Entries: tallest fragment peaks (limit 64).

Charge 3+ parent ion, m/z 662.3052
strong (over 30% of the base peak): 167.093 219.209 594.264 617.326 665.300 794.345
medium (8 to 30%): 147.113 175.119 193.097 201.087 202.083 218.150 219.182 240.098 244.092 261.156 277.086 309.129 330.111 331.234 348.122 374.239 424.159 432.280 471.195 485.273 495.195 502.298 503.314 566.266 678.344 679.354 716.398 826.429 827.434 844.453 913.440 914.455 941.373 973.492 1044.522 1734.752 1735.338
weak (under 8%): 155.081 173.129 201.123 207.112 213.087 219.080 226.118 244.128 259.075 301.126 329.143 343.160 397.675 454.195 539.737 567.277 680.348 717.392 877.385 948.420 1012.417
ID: H(cam)NDAVAEM(ox)AEQVDQLNK
Confidence: 0.55
Lower-ranked matches: (cam)-HNDAVAEM(ox)AEQVDQLNK, probability 0.15
Marked peaks for the leading candidate:
y1: 147.113
y2: 261.156
y3: 374.239
y4: 502.298
y5: 617.326
y6: 716.398
y7: 844.453
y8: 973.492
b2: 309.129
b3: 424.159
b4: 495.195
b5: 594.264
b6: 665.300
b7: 794.345
b7(2+): 397.675
b8: 941.373
b8(2+): 471.195
b9: 1012.417
y2-NH3: 244.128
y4-NH3: 485.273
y7-NH3: 827.434
b8-CH4SO: 877.385
b9-CH4SO: 948.420
a1: 167.093
a5: 566.266
internal AE: 201.087
internal M(ox)A: 219.080
internal DQ: 244.092
internal EM(ox)-H2O: 259.075
internal EM(ox): 277.086
internal AEQ: 329.143
internal AEM(ox)-H2O: 330.111
internal QVD: 343.160
internal AEM(ox): 348.122

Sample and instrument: The sample was taken from Drosophila melanogaster. Sample details: material: flight muscle. The proteins underwent trypsin digestion. How were the spectra acquired? On Q Exactive HF, using HCD.